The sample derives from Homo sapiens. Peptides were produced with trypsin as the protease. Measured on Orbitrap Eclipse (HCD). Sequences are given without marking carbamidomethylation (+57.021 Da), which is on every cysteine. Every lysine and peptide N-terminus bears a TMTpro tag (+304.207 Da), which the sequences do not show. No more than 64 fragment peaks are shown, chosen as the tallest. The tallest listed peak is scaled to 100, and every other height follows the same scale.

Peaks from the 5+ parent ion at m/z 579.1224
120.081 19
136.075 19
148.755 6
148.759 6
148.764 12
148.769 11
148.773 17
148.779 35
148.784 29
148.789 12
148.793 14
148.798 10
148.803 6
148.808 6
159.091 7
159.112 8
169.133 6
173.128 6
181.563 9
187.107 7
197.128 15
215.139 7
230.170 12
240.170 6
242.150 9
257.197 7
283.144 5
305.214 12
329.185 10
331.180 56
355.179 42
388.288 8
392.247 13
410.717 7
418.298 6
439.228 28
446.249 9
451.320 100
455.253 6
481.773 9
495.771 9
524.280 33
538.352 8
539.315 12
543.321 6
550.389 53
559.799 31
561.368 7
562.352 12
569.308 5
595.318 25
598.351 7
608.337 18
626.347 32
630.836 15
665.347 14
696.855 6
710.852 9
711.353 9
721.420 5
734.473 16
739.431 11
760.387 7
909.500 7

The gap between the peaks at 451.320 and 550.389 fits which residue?
With a residue mass of 99.068, valine (V) matches the gap of 99.069.

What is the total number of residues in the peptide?
The peptide has 22 residues.

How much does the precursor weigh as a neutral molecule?
Subtract 1.00728 from the m/z and multiply the result by 5: 2890.576 Da.

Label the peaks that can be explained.
| m/z | ion |
|---|---|
| 120.081 | imm(F) |
| 136.075 | imm(Y) |
| 242.150 | internal IGA |
| 305.214 | tag ion |
| 329.185 | b3^2 |
| 410.717 | b4^2 |
| 439.228 | b5^2 |
| 451.320 | y1 |
| 495.771 | b6^2 |
| 524.280 | b7^2 |
| 543.321 | b2 |
| 550.389 | y2 |
| 559.799 | b8^2 |
| 595.318 | b9^2 |
| 630.836 | b10^2 |
| 710.852 | b11^2 |
| 711.353 | b11^2 13C |
| 760.387 | b12^2 |

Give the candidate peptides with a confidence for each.
#1 THNYGIGAAACVYFGIAASLVK, 99%

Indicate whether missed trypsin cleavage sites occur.
No site was missed.

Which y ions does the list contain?
y1 and y2.